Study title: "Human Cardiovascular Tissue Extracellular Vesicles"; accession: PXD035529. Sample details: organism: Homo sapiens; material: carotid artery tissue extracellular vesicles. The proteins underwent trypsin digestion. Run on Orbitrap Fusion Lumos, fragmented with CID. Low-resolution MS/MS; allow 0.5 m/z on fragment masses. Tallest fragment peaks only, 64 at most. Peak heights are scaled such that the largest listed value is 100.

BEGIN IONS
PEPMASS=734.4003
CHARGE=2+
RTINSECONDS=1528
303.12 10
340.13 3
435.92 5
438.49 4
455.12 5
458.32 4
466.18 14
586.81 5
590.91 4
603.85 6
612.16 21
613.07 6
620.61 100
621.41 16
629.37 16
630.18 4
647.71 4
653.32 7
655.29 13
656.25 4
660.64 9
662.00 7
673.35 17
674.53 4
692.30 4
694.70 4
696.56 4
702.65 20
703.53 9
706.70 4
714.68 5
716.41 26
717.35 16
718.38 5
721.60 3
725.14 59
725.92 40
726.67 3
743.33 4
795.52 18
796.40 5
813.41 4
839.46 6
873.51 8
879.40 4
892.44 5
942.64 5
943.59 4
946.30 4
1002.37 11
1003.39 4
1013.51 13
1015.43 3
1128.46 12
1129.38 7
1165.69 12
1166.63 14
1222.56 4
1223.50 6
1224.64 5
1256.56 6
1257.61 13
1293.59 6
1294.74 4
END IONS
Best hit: VEPLRAELQEGAR
P(correct): 60%
Observed mass: 1466.786 Da
Marked peaks:
303.12	y3 +GAR
673.35	y6 +LQE
873.51	y8 +AE
620.61	y11 2+ +PLR
795.52	b7
1165.69	b10 +LQE
1293.59	b12 +GA
725.14	precursor-H2O 2+
674.53	y6 isotope
796.40	b7 isotope
1294.74	b12 isotope